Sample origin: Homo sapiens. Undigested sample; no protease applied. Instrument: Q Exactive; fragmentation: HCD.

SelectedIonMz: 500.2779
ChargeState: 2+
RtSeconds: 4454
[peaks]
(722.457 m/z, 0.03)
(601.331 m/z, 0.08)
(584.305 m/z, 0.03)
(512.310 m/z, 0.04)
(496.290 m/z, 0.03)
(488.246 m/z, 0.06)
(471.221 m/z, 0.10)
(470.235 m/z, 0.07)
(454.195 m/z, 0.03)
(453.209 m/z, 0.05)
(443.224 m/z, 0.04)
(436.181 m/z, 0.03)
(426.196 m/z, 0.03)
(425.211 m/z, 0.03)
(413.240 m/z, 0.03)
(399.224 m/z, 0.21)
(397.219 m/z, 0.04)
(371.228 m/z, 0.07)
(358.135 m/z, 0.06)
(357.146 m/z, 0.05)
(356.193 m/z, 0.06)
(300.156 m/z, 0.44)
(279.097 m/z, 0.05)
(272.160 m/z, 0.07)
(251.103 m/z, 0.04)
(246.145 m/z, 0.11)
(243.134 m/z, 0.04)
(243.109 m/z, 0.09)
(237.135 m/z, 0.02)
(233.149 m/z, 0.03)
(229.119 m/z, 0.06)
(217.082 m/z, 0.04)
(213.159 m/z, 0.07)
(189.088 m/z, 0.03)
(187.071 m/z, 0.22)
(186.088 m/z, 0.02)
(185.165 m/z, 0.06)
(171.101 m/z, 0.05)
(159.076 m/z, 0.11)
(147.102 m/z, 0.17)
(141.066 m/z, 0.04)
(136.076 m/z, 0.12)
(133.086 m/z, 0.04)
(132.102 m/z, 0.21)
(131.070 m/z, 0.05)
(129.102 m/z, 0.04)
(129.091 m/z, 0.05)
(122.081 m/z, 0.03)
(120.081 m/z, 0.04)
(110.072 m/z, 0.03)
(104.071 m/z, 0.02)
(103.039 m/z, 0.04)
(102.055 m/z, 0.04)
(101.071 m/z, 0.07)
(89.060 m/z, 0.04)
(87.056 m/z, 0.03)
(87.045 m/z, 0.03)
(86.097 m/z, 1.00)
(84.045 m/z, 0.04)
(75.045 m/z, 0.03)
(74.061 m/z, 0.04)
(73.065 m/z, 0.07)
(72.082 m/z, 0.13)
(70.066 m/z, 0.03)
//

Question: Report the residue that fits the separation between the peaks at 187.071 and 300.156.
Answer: The observed gap, 113.085, agrees with the residue mass of leucine or isoleucine (L/I), 113.084.

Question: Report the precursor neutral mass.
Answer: 998.541 Da, from (m/z − 1.00728) × 2.

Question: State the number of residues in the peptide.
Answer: It contains 10 residues.

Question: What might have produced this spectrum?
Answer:
1. GEIVIGGQNI (0.99)

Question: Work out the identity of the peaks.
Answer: 72.08 = V immonium, 84.05 = E-18 immonium, 86.10 = L/I immonium, 87.06 = N immonium, 101.07 = Q immonium, 102.06 = E immonium, 132.10 = y1, 159.08 = a2, 185.17 = internal IV-28, 186.09 = internal GQ, 187.07 = b2, 213.16 = internal IV, 229.12 = y2-17, 243.11 = internal QN, 243.13 = internal EI, 246.15 = y2, 272.16 = a3, 300.16 = b3, 356.19 = y3-18, 371.23 = a4, 399.22 = b4, 471.22 = y5-17, 488.25 = y5, 512.31 = b5, 584.31 = y6-17, 601.33 = y6

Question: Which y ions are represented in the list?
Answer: y1, y2, y5 and y6.

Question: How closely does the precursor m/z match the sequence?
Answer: The error is +1.6 ppm relative to the theoretical m/z of 500.2771.

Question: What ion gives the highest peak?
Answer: Identity of m/z 86.097: L/I immonium - the immonium ion of leucine or isoleucine.

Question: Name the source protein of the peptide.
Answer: Long-chain-fatty-acid--CoA ligase 4 (ACSL4, O60488), residues 517 to 526.